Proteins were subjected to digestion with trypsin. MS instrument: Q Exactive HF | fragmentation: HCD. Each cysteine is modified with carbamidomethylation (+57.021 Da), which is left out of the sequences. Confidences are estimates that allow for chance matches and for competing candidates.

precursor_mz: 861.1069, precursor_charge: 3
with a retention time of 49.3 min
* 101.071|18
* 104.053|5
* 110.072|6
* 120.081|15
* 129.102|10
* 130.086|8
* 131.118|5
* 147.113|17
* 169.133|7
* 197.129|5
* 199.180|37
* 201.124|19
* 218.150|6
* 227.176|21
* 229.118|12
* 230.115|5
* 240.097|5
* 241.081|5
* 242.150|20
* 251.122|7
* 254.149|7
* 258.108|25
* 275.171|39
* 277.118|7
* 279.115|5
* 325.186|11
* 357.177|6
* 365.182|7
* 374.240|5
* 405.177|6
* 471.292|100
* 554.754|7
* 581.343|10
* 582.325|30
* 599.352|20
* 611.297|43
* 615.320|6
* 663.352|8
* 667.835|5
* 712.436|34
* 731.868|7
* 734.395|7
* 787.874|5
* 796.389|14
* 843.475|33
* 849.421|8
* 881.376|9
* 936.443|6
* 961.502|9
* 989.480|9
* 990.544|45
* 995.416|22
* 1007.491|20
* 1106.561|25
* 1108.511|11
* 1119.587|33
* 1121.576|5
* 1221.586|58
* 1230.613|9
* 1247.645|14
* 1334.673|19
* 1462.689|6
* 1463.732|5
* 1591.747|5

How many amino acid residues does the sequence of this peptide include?
Residues: 25.

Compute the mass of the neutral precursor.
The expression (m/z − 1.00728) × 3 evaluates to 2580.299 Da.

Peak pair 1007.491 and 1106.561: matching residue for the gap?
The gap equals 99.070 and corresponds to valine (V), which has a residue mass of 99.068.

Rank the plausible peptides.
ILNGGAHADSAVDLQEFMIQPVGAK 99%

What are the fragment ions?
{"471.292": "y5", "1221.586": "b13", "990.544": "y9", "611.297": "b13^2", "275.171": "y3", "199.180": "a2", "712.436": "y7", "843.475": "y8", "1119.587": "y10", "582.325": "y6-NH3", "258.108": "internal-QE", "1106.561": "b12", "227.176": "b2", "599.352": "y6", "242.150": "internal-LQ", "1007.491": "b11", "1334.673": "b14", "201.124": "y2-NH3", "101.071": "imm Q", "147.113": "y1", "120.081": "imm F", "796.389": "b16^2", "1247.645": "y11", "229.118": "internal-DL", "325.186": "internal-QPV", "129.102": "y1-H2O", "989.480": "b11-H2O", "1230.613": "y11-NH3", "130.086": "y1-NH3", "663.352": "b7", "849.421": "b9", "169.133": "internal-PV-CO", "251.122": "internal-FM-CO", "734.395": "b8", "731.868": "b15^2", "277.118": "internal-EF", "254.149": "internal-PVG", "405.177": "internal-QEF", "357.177": "internal-DLQ", "110.072": "imm H", "218.150": "y2", "615.320": "y11-H2O^2", "374.240": "y4", "197.129": "internal-PV", "230.115": "internal-QE-CO", "279.115": "internal-FM", "787.874": "b16-NH3^2", "240.097": "internal-QE-H2O", "104.053": "imm M", "667.835": "b14^2"}

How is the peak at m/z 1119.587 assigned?
It is y10 at m/z 1119.587: the last 10 residues (EFMIQPVGAK), charge 1+.

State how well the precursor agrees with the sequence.
Theory gives m/z 861.1075; the error is then -0.7 ppm.